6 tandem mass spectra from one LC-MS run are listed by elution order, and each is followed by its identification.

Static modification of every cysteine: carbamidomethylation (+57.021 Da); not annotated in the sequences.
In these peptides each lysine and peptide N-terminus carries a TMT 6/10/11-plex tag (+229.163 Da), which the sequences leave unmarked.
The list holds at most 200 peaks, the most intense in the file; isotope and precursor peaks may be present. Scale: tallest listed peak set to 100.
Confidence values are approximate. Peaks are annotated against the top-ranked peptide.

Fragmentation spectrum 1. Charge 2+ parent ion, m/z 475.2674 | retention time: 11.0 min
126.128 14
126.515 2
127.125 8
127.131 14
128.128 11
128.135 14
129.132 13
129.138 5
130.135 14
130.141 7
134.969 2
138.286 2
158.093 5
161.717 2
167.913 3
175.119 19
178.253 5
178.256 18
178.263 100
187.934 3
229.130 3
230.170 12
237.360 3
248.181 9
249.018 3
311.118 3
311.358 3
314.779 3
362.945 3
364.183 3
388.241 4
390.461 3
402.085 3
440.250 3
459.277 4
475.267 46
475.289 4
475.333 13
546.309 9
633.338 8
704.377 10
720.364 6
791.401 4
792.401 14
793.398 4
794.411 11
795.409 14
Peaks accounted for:
mz,ion
175.119,y1
388.241,b2
459.277,b3
546.309,b4
633.338,b5
704.377,b6
158.093,y1-17
229.130,y2-17
475.267,precursor^2
230.170,tag ion
126.128,tag reporter
127.125,tag reporter
127.131,tag reporter
128.128,tag reporter
128.135,tag reporter
129.132,tag reporter
129.138,tag reporter
130.135,tag reporter
130.141,tag reporter
Ranked matches:
* SAASSAAR (very high)

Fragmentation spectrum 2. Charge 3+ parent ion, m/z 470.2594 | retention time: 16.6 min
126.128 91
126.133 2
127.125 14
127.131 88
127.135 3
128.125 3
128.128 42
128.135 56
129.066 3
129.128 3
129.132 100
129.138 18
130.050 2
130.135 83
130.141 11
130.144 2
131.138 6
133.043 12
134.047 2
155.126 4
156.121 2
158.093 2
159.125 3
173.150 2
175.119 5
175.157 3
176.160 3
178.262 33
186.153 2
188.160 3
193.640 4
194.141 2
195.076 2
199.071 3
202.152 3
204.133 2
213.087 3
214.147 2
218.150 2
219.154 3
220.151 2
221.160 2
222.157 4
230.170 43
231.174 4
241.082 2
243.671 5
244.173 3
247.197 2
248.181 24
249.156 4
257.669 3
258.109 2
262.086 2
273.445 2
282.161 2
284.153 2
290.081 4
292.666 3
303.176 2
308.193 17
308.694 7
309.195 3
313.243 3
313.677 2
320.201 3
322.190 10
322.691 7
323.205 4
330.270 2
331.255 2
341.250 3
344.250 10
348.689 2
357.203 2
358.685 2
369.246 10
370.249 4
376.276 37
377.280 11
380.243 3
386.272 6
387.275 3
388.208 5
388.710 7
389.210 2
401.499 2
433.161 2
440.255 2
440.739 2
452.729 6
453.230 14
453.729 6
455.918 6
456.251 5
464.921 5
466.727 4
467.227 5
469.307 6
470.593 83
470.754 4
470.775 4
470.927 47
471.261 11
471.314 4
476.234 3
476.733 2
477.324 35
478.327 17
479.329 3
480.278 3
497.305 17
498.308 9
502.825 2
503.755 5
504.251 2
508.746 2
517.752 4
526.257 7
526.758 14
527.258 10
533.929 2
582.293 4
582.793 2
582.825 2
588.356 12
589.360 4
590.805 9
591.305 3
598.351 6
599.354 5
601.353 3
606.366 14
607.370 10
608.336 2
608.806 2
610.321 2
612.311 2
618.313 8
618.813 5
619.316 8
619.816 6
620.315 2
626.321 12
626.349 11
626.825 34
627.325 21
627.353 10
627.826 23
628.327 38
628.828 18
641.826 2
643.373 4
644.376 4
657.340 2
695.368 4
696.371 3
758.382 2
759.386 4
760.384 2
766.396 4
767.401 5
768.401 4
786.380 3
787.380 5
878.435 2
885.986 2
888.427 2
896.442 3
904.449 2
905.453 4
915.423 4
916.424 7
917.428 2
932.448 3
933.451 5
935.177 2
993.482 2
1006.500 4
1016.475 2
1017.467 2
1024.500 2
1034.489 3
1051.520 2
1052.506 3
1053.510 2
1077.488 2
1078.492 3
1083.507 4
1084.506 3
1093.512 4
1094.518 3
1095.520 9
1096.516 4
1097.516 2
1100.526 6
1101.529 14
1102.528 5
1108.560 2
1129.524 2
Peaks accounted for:
mz,ion
376.276,y1
477.324,y2
606.366,y3
766.396,y4
386.272,b1
193.640,b1^2
257.669,b2^2
643.373,b3
322.190,b3^2
932.448,b5
466.727,b5^2
588.356,y3-18
497.305,b2-17
249.156,b2-17^2
626.349,b3-17
313.677,b3-17^2
786.380,b4-17
915.423,b5-17
1016.475,b6-17
904.449,a5
133.043,imm C(cam)
230.170,tag ion
126.128,tag reporter
126.133,tag reporter
127.125,tag reporter
127.131,tag reporter
127.135,tag reporter
128.125,tag reporter
128.128,tag reporter
128.135,tag reporter
129.128,tag reporter
129.132,tag reporter
129.138,tag reporter
130.135,tag reporter
130.141,tag reporter
130.144,tag reporter
131.138,tag reporter
134.047,imm C(cam) iso1
194.141,b1^2 iso1
231.174,tag ion iso1
322.691,b3^2 iso1
377.280,y1 iso1
387.275,b1 iso1
478.327,y2 iso1
479.329,y2 iso2
498.308,b2-17 iso1
589.360,y3-18 iso1
607.370,y3 iso1
Ranked matches:
* RQECETK (very high)

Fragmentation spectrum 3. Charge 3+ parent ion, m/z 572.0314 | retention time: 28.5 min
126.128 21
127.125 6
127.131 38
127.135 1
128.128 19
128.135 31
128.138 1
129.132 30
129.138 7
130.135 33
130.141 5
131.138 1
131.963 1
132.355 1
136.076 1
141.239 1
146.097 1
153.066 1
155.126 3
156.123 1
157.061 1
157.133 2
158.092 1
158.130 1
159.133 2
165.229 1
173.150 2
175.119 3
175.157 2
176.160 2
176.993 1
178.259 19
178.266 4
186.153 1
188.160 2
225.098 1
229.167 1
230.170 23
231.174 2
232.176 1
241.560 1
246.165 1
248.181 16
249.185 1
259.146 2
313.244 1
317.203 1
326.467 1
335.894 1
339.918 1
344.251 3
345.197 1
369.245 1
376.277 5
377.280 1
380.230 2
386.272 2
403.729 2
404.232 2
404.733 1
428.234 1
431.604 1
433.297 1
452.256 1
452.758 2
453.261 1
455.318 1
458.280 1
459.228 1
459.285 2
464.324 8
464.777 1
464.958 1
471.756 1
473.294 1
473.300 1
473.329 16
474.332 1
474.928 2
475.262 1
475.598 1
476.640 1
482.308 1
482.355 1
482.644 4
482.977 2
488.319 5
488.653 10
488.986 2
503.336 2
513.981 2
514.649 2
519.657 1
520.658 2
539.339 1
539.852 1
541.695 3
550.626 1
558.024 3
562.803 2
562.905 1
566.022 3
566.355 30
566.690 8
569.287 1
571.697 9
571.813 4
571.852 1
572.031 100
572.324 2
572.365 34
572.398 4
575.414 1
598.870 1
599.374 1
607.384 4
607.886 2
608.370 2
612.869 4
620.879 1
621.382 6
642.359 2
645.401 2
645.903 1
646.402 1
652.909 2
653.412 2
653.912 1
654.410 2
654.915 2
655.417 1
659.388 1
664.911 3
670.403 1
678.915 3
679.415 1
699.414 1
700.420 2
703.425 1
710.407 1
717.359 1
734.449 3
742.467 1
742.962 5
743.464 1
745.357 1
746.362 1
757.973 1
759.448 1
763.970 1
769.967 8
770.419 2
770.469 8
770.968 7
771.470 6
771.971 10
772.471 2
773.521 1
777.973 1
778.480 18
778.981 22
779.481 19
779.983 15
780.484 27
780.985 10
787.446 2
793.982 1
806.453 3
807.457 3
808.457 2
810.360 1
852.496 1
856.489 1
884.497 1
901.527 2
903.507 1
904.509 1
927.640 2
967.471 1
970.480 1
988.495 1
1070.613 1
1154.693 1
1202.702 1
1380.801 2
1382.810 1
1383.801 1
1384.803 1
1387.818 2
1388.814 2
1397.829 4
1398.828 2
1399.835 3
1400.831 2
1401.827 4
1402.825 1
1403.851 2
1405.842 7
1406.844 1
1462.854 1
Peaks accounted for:
mz,ion
376.277,y1
473.329,y2
927.640,y4
464.324,y4^2
608.370,y6^2
664.911,y7^2
386.272,b1
659.388,b3
787.446,b4
884.497,b5
621.382,b6^2
455.318,y2-18
642.359,b3-17
770.419,b4-17
612.869,b6-17^2
759.448,a4
566.022,precursor-18^3
566.355,precursor-17^3
572.031,precursor^3
230.170,tag ion
126.128,tag reporter
127.125,tag reporter
127.131,tag reporter
127.135,tag reporter
128.128,tag reporter
128.135,tag reporter
128.138,tag reporter
129.132,tag reporter
129.138,tag reporter
130.135,tag reporter
130.141,tag reporter
131.138,tag reporter
231.174,tag ion iso1
377.280,y1 iso1
474.332,y2 iso1
566.690,precursor-17^3 iso1
572.365,precursor^3 iso1
Ranked matches:
* RLCQPKPK (very high)

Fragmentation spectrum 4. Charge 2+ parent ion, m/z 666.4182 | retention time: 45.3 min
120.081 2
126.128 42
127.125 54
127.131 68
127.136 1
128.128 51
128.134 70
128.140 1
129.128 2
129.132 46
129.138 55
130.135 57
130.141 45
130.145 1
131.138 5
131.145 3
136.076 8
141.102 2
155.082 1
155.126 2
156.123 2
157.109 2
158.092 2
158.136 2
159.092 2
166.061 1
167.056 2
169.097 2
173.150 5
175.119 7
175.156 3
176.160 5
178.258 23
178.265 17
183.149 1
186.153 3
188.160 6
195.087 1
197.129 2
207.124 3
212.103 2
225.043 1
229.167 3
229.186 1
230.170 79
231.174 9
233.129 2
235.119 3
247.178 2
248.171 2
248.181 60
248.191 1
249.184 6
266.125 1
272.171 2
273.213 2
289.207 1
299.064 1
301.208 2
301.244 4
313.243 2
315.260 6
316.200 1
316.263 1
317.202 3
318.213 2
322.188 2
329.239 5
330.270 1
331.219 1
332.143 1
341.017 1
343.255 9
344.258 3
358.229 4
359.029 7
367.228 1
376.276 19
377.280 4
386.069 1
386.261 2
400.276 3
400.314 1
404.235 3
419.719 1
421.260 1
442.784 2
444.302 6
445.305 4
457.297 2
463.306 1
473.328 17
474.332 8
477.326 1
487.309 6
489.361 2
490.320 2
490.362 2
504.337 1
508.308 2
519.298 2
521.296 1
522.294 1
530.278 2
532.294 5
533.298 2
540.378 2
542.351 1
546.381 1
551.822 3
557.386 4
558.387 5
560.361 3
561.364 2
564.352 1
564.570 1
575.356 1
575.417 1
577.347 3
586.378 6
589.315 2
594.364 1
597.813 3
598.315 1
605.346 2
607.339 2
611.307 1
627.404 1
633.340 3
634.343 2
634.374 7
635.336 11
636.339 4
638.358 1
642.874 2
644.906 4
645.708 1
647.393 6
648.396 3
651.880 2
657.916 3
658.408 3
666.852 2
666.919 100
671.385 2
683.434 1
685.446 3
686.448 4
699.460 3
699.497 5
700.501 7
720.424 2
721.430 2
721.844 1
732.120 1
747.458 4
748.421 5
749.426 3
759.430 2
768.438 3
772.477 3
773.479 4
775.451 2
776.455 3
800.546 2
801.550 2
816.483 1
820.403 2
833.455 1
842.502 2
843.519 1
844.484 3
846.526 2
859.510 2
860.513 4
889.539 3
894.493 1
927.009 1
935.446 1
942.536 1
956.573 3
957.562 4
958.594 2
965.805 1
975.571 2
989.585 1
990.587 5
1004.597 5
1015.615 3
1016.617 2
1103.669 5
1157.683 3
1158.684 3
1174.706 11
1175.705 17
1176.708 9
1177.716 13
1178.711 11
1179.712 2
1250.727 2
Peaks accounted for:
mz,ion
376.276,y1
473.328,y2
560.361,y3
647.393,y4
775.451,y5
989.585,y7
343.255,b1
444.302,b2
557.386,b3
685.446,b4
772.477,b5
859.510,b6
542.351,y3-18
315.260,a1
230.170,tag ion
126.128,tag reporter
127.125,tag reporter
127.131,tag reporter
127.136,tag reporter
128.128,tag reporter
128.134,tag reporter
128.140,tag reporter
129.128,tag reporter
129.132,tag reporter
129.138,tag reporter
130.135,tag reporter
130.141,tag reporter
130.145,tag reporter
131.138,tag reporter
131.145,tag reporter
231.174,tag ion iso1
316.263,a1 iso1
344.258,b1 iso1
377.280,y1 iso1
474.332,y2 iso1
648.396,y4 iso1
Ranked matches:
* LTIQSSPK (high)

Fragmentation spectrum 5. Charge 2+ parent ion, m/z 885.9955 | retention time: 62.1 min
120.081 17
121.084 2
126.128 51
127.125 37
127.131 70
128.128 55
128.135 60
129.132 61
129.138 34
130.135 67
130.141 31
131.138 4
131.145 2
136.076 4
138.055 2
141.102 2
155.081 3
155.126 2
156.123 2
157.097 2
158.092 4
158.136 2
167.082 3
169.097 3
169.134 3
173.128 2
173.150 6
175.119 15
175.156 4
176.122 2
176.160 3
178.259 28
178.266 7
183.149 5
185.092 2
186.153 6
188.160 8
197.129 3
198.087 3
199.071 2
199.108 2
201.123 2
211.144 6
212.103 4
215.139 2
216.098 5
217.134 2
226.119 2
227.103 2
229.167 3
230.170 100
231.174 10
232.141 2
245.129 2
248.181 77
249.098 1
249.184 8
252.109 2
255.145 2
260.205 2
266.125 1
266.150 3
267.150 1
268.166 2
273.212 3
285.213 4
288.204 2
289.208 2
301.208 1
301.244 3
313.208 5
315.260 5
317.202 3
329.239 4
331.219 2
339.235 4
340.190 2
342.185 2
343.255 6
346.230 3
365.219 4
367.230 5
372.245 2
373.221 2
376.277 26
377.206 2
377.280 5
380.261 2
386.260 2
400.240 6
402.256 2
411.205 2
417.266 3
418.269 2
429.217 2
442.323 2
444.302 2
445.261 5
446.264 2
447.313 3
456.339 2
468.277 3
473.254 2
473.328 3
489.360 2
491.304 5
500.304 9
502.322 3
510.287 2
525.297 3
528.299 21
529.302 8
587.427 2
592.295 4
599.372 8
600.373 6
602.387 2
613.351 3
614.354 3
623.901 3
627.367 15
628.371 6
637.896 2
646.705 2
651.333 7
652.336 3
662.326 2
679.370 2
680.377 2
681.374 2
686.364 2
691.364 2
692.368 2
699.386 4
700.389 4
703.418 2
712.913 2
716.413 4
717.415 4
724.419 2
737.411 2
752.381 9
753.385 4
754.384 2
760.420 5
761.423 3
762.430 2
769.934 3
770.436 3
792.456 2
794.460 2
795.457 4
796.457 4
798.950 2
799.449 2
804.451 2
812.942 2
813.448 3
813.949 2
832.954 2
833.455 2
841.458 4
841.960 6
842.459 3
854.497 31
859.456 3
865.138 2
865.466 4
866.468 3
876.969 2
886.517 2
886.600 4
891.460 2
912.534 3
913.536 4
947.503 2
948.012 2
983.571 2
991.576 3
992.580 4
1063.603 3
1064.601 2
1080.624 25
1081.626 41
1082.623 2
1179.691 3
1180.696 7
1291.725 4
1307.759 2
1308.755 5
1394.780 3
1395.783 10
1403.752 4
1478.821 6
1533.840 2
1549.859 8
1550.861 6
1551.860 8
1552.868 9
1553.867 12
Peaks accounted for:
mz,ion
175.119,y1
288.204,y2
716.413,y6
912.534,y8
983.571,y9
1080.624,y10
1179.691,y11
1307.759,y12
1394.780,y13
377.206,b1
592.295,b3
691.364,b4
859.456,b6
158.092,y1-17
699.386,y6-17
1063.603,y10-17
400.240,b2-64
528.299,b3-64
627.367,b4-64
724.419,b5-64
795.457,b6-64
991.576,b8-64
230.170,tag ion
126.128,tag reporter
127.125,tag reporter
127.131,tag reporter
128.128,tag reporter
128.135,tag reporter
129.132,tag reporter
129.138,tag reporter
130.135,tag reporter
130.141,tag reporter
131.138,tag reporter
131.145,tag reporter
176.122,y1 iso1
231.174,tag ion iso1
529.302,b3-64 iso1
628.371,b4-64 iso1
692.368,b4 iso1
700.389,y6-17 iso1
717.415,y6 iso1
796.457,b6-64 iso1
992.580,b8-64 iso1
1064.601,y10-17 iso1
Ranked matches:
* M[Oxidation]SQVPAPVPLMSLR (high)

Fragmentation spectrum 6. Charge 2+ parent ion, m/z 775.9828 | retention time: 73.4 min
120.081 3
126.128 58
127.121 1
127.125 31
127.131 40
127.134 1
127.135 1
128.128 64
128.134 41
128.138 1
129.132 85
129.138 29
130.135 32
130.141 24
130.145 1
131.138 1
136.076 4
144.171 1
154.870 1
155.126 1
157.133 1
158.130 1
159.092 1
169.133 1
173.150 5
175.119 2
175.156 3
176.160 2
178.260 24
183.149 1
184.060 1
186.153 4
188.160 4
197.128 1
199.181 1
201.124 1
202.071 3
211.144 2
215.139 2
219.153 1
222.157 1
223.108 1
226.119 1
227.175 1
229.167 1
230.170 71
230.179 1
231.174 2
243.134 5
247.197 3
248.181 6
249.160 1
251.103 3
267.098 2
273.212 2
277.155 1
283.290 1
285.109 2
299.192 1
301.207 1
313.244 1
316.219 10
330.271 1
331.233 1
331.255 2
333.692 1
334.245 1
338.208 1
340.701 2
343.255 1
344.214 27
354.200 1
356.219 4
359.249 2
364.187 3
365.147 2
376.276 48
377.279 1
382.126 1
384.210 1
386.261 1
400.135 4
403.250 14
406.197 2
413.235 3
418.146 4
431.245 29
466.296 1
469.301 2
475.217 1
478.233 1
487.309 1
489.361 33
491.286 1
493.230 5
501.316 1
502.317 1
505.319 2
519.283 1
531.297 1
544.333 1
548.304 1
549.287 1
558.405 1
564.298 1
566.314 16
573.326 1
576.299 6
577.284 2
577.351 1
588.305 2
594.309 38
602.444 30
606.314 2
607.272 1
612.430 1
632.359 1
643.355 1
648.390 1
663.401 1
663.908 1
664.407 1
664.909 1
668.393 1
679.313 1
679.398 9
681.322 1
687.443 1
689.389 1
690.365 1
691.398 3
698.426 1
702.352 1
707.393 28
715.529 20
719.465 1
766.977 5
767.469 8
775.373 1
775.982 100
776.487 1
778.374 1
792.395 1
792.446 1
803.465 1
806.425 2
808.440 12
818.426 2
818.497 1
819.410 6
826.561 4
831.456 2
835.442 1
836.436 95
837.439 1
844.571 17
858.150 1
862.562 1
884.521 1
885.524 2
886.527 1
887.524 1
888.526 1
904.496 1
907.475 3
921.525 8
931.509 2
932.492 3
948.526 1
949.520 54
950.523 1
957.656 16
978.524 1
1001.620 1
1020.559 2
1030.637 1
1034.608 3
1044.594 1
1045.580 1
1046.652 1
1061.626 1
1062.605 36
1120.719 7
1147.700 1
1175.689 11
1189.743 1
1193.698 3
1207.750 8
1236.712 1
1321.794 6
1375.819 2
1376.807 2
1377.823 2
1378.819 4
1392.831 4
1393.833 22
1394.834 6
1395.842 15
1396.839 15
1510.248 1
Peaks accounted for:
mz,ion
376.276,y1
489.361,y2
602.444,y3
715.529,y4
844.571,y5
957.656,y6
1120.719,y7
1207.750,y8
344.214,b1
431.245,b2
594.309,b3
707.393,b4
836.436,b5
949.520,b6
1062.605,b7
1175.689,b8
359.249,y1-17
826.561,y5-18
1189.743,y8-18
413.235,b2-18
576.299,b3-18
577.284,b3-17
689.389,b4-18
690.365,b4-17
818.426,b5-18
819.410,b5-17
931.509,b6-18
932.492,b6-17
1044.594,b7-18
1045.580,b7-17
316.219,a1
403.250,a2
566.314,a3
679.398,a4
808.440,a5
921.525,a6
1034.608,a7
1147.700,a8
766.977,precursor-18^2
767.469,precursor-17^2
775.982,precursor^2
199.181,IL-28 internal
215.139,LE-28 internal
223.108,SY-28 internal
227.175,IL internal
243.134,LE internal
249.160,YL-28 internal
251.103,SY internal
277.155,YL internal
338.208,LEI-18 internal
356.219,LEI internal
364.187,SYL internal
406.197,YLE internal
469.301,LEIL internal
493.230,SYLE internal
519.283,YLEI internal
136.076,imm Y
230.170,tag ion
126.128,tag reporter
127.121,tag reporter
127.125,tag reporter
127.131,tag reporter
127.134,tag reporter
127.135,tag reporter
128.128,tag reporter
128.134,tag reporter
128.138,tag reporter
129.132,tag reporter
129.138,tag reporter
130.135,tag reporter
130.141,tag reporter
130.145,tag reporter
131.138,tag reporter
231.174,tag ion iso1
377.279,y1 iso1
776.487,precursor^2 iso1
837.439,b5 iso1
950.523,b6 iso1
Ranked matches:
* NSYLEILLK (very high)

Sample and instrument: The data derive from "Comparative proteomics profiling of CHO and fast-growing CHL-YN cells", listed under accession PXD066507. Organism(s): Cricetulus griseus. The study compares the proteomes of antibody-producing Chinese hamster lung (CHL-YN) cells, antibody-producing CHO-K1 cells and Chinese hamster lung tissue. The aim is to find which features of the fast-growing CHL-YN host come from the tissue and which are unique to the cell line. Biological triplicates of each group were TMT10plex-labelled, pooled and fractionated into 24 fractions, so each run holds all groups. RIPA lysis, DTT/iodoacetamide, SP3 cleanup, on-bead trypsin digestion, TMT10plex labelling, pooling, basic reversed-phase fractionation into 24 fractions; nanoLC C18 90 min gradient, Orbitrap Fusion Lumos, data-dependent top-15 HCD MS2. Experimental condition: tmt channels: CHO-K1-IgG cells, CHL-YN-IgG cells, lung tissue (triplicates); fraction: 24. Digestion was done with trypsin. These are HCD spectra acquired on Orbitrap Fusion Lumos.